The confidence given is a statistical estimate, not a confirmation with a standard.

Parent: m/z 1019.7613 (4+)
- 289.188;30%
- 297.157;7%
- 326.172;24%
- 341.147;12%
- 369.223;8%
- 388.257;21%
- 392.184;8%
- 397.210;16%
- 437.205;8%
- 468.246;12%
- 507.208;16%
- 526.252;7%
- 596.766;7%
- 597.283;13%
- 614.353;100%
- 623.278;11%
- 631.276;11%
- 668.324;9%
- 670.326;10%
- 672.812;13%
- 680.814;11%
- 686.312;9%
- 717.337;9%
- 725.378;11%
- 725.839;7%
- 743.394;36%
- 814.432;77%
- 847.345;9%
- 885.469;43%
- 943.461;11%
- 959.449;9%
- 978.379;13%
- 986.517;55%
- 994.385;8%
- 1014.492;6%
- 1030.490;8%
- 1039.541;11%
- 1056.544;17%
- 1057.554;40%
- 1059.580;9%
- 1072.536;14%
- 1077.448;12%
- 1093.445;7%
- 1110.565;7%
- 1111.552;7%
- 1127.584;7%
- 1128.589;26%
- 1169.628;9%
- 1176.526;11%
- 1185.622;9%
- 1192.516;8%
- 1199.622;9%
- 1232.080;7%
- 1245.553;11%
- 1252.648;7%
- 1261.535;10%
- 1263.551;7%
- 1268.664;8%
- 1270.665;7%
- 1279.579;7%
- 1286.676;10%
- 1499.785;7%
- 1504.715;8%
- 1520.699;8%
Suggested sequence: YLDDPDQMVVSVAAPM(ox)SDAKLEALLTSAAATAAEPEVAAK - medium, 70%; alternatively YLDDPDQM(ox)VVSVAAPMSDAKLEALLTSAAATAAEPEVAAK - very low, 25%
Protein's organism: Nitrospira moscoviensis; Measured neutral mass: 4075.016 Da
What each peak is (first sequence): 289.188 is y3 | 388.257 is y4 | 614.353 is y6 | 743.394 is y7 | 814.432 is y8 | 885.469 is y9 | 986.517 is y10 | 1057.554 is y11 | 1128.589 is y12 | 1199.622 is y13 | 1286.676 is y14 | 392.184 is b3 | 507.208 is b4 | 847.345 is b7 | 978.379 is b8 | 1077.448 is b9 | 1176.526 is b10 | 1263.551 is b11 | 1504.715 is b14 | 1232.080 is b23^2 | 725.378 is y7-H2O | 1039.541 is y11-H2O | 1110.565 is y12-H2O | 1111.552 is y12-NH3 | 1268.664 is y14-H2O | 1245.553 is b11-H2O | 326.172 is int(PEV) | 341.147 is int(PDQ) | 397.210 is int(PEVA) | 468.246 is int(PEVAA) | 670.326 is int(PDQMVV)

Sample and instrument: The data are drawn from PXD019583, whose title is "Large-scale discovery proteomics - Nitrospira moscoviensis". The sample under study is from Nitrospira moscoviensis. Recorded for this sample: strain: M-1; genome: NZ_CP011801.1; material: cells; medium: NOB mineral salts medium with nitrite; setting: membrane bioreactor, steady state; extract: membrane protein fraction (DDM solubilised). Protein cleavage by trypsin. MS instrument: Q Exactive.